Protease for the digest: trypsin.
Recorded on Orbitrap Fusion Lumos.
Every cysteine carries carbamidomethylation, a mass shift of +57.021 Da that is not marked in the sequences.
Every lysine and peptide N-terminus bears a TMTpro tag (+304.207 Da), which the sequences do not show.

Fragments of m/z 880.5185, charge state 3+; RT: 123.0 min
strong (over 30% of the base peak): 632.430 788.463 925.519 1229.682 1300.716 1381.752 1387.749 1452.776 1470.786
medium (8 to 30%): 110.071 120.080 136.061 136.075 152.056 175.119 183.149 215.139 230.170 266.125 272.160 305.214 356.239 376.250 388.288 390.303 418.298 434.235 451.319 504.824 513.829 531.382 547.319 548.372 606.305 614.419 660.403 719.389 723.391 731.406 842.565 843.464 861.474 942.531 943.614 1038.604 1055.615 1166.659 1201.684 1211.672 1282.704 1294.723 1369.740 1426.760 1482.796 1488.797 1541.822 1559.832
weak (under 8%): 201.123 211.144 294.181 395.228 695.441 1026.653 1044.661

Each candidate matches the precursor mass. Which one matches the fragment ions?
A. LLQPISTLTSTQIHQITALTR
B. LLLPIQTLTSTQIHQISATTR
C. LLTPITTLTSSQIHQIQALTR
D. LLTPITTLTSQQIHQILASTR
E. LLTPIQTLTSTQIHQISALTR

D, sequence LLTPITTLTSQQIHQILASTR. Matched b and y fragment ions: 4 for A, 3 for B, 10 for C, 17 for D and 11 for E.

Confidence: 99%
Fragment matches:
110.071  Imm-H
175.119  y1
272.160  internal-LAS
305.214  tag ion
390.303  a1
418.298  b1
434.235  y4
531.382  b2
547.319  y5
614.419  b3-18
632.430  b3
660.403  y6
788.463  y7
842.565  b5
925.519  y8
943.614  b6
1026.653  b7-18
1038.604  y9
1044.661  b7
1166.659  y10
1294.723  y11
1381.752  y12
1482.796  y13